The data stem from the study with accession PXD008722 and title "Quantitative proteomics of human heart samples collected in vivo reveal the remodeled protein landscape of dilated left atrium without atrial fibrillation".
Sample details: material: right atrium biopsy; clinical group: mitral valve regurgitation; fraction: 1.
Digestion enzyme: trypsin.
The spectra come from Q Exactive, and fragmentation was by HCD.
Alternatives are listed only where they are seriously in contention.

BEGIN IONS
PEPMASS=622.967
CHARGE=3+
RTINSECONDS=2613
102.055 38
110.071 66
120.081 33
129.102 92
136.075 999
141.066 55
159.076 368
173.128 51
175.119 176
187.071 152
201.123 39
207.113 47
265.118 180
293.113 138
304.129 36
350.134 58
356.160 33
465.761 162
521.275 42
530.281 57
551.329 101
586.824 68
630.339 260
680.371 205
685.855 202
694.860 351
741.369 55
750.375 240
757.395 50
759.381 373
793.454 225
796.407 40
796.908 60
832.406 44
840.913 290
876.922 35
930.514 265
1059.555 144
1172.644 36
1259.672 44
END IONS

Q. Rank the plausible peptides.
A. N[Deamidated]AYEESLEHLETFKR
ID confidence: 0.90

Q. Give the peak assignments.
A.
136.075 imm Y
759.381 y(12)²⁺
159.076 a(2)
694.860 y(11)²⁺
840.913 y(13)²⁺
930.514 y(7)
630.339 y(10)²⁺
750.375 y(12)-H2O²⁺
793.454 y(6)
680.371 y(5)
685.855 y(11)-H2O²⁺
265.118 internal-YE-CO
175.119 y(1)
465.761 y(7)²⁺
187.071 b(2)
1059.555 y(8)
293.113 internal-YE
551.329 y(4)
586.824 y(9)²⁺
110.071 imm H
350.134 b(3)
530.281 y(8)²⁺
173.128 internal-SL-CO
1259.672 y(10)
832.406 y(13)-NH3²⁺
521.275 y(8)-H2O²⁺
201.123 internal-SL
102.055 imm E
1172.644 y(9)
120.081 imm F

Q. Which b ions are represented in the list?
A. b2 and b3.

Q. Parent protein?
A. Myosin-6 (MYH6, P13533), residues 1488 to 1502 (shared; other genes: 1).

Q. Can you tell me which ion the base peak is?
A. That's imm Y at m/z 136.075, in other words the immonium ion of tyrosine.